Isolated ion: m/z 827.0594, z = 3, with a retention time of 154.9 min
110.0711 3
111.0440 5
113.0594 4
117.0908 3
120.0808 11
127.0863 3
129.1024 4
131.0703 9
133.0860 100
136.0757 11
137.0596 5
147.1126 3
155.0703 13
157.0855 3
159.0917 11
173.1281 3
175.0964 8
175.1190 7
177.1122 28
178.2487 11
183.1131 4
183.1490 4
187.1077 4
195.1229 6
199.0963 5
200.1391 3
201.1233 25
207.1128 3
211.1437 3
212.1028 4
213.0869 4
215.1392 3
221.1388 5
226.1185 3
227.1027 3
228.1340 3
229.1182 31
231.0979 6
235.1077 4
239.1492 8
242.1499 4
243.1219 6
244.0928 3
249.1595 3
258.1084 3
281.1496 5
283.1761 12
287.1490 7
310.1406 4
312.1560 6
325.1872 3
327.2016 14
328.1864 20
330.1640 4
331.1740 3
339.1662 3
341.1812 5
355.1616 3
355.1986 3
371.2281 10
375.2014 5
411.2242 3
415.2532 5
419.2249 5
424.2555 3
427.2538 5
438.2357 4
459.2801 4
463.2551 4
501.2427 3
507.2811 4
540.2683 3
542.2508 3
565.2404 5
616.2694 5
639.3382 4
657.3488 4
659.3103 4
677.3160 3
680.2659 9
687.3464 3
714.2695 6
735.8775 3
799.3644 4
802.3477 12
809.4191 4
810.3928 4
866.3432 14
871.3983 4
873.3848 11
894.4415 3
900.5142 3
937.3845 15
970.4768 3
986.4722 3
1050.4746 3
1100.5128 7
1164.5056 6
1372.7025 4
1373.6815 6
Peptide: DLVVTEVTEETVNLAWDNEM(ox)R (firm, 99%)
Molecular formula: C105H167N27O40S | Monoisotopic mass: 2478.1584 Da | Precursor mass error: -0.8 ppm | Intensity explained: 32% | Neutral mass: 2478.156 Da
Interpreted peaks: 229.1182 (b2) | 201.1233 (a2) | 328.1864 (b3) | 937.3845 (y7) | 866.3432 (y6) | 327.2016 (internal-VNL) | 802.3477 (y6-CH4SO) | 873.3848 (y7-CH4SO) | 159.0917 (imm(W)) | 680.2659 (y5) | 175.1190 (y1) | 1100.5128 (y9-CH4SO) | 312.1560 (internal-VTE-H2O) | 1164.5056 (y9) | 427.2538 (b4) | 565.2404 (y4) | 616.2694 (y5-CH4SO) | 330.1640 (internal-VTE) | 639.3382 (b6-H2O) | 657.3488 (b6) | 1050.4746 (y8) | 501.2427 (y4-CH4SO) | 986.4722 (y8-CH4SO)

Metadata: The sample was prepared from Homo sapiens. Experimental condition: material: intervertebral disc; extract: 4M guanidine hydrochloride extract, tryptic peptides; fraction: high pH reversed-phase fraction 2. The proteins underwent trypsin digestion. Peptides were fragmented with HCD and the spectra were recorded on Orbitrap Fusion Lumos.